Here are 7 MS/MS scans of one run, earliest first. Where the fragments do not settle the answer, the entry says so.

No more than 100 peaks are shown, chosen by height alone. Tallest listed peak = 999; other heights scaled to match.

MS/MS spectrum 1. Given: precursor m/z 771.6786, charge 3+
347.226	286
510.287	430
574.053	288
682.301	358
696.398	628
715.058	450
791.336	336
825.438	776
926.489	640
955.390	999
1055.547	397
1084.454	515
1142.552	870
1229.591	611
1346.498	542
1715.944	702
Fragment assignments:
- 347.226: y3
- 510.287: y4
- 696.398: y6
- 825.438: y7
- 926.489: y8
- 1055.547: y9
- 1142.552: y10
- 1229.591: y11
- 682.301: b5
- 955.390: b8
- 1084.454: b9
Peptide call: LHC(+57.02)QE(+14.02)SGEESSETESVYSLK
Chance of being right: 0.35

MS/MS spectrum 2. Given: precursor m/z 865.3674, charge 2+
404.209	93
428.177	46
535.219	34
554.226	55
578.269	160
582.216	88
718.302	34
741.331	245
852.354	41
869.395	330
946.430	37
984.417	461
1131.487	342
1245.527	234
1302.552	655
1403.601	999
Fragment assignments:
- 578.269: y4
- 741.331: y5
- 869.395: y6
- 984.417: y7
- 1131.487: y8
- 1245.527: y9
- 1302.552: y10
- 1403.601: y11
- 428.177: b3
- 852.354: y6-17
- 582.216: b5-17
- 554.226: int FDQY
Peptide call: YYTGNFDQYC(+57.02)QTR(+14.02)
Chance of being right: 0.85

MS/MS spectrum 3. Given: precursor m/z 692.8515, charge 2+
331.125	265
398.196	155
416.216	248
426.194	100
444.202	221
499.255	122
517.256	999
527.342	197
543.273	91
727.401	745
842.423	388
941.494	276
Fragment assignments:
- 517.256: y5
- 727.401: y7
- 842.423: y8
- 941.494: y9
- 331.125: b4
- 444.202: b5
- 543.273: b6
- 499.255: y5-18
- 426.194: b5-18
- 416.216: a5
Peptide call: AGSDLVDPLPKN(+0.98)GT
Chance of being right: 0.85

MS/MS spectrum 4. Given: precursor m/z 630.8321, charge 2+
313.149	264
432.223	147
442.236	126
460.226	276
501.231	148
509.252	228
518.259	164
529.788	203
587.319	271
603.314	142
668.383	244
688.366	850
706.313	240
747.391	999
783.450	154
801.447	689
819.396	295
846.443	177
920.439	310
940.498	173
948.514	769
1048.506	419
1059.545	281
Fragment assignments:
- 518.259: y4
- 688.366: y6
- 801.447: y7
- 948.514: y8
- 587.319: y10^2+
- 313.149: b3
- 460.226: b4
- 501.231: y4-17
- 1059.545: y9-17
- 432.223: a4
Peptide call: SPQFLGLQN(+0.98)QK
Chance of being right: 0.80
Also possible: SPQFLGLQNQ(+0.98)K 0.15
Same sequence; the site is what is uncertain.

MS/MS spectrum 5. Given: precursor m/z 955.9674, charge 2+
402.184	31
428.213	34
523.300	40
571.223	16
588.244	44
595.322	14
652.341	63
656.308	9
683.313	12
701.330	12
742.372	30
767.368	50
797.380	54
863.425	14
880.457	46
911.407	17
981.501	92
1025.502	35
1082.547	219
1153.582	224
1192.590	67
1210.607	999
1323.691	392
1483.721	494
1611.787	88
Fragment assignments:
- 523.300: y3
- 652.341: y4
- 767.368: y5
- 880.457: y6
- 981.501: y7
- 1082.547: y8
- 1153.582: y9
- 1210.607: y10
- 1323.691: y11
- 1483.721: y12
- 742.372: y12^2+
- 1611.787: y13
- 428.213: b4
- 588.244: b5
- 701.330: b6
- 863.425: y6-17
- 1192.590: y10-18
- 797.380: y13-18^2+
- 571.223: b5-17
- 683.313: b6-18
- 402.184: int LQC(+57.02)
Peptide call: GELQC(+57.02)IGATTLDEYRK(+57.02)
Chance of being right: 0.35
Also possible: GELQC(+57.02)IGATTLDE(+57.02)YRK 0.15; GELQC(+57.02)IGATTIDE(+57.02)YRK 0.15

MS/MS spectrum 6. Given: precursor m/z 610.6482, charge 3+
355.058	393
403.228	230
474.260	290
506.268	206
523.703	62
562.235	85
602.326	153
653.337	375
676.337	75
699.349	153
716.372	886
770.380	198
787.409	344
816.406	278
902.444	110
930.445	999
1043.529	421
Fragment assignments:
- 403.228: y3
- 474.260: y4
- 602.326: y5
- 716.372: y6
- 787.409: y7
- 506.268: b4
- 653.337: b5
- 816.406: b6
- 930.445: b7
- 1043.529: b8
- 699.349: y6-17
- 770.380: y7-17
Peptide call: (+27.99)-NIIHFYNLANQAVER
Chance of being right: 0.80

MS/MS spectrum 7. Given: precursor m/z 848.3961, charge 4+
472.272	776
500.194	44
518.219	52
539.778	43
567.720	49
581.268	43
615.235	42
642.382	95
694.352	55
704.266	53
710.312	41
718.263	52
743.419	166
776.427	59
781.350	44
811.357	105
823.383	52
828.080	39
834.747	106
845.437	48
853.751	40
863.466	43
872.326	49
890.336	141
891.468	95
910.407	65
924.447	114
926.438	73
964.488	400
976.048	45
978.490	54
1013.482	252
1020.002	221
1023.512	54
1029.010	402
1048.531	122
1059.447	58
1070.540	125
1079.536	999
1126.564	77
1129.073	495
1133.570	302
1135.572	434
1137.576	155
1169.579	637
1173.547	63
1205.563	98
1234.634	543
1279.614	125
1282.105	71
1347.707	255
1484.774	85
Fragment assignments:
- 472.272: y4
- 642.382: y6
- 743.419: y7
- 1048.531: y9
- 1135.572: y10
- 1234.634: y11
- 1347.707: y12
- 1484.774: y13
- 863.466: y15^2+
- 964.488: y17^2+
- 1029.010: y18^2+
- 1079.536: y19^2+
- 1129.073: y20^2+
- 1279.614: y23^2+
- 518.219: b5
- 704.266: b7
- 890.336: b9
- 1020.002: y18-18^2+
- 1070.540: y19-18^2+
- 500.194: b5-18
- 872.326: b9-18
Peptide call: AESETGEEGPM(+15.99)VTESDIQHIVSSW(+31.99)TGIPVEK
Chance of being right: 0.80
Also possible: AESETGEEGP(+15.99)MVTESDIQHIVSSW(+31.99)TGIPVEK 0.05
Same sequence; the site is what is uncertain.

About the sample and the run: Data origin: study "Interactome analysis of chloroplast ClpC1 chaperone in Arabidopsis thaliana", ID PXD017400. Derived from Arabidopsis thaliana. Sample conditions: material: rosette leaf, StrepTactin affinity eluate. Cleavage enzyme: trypsin. MS/MS acquired on Q Exactive.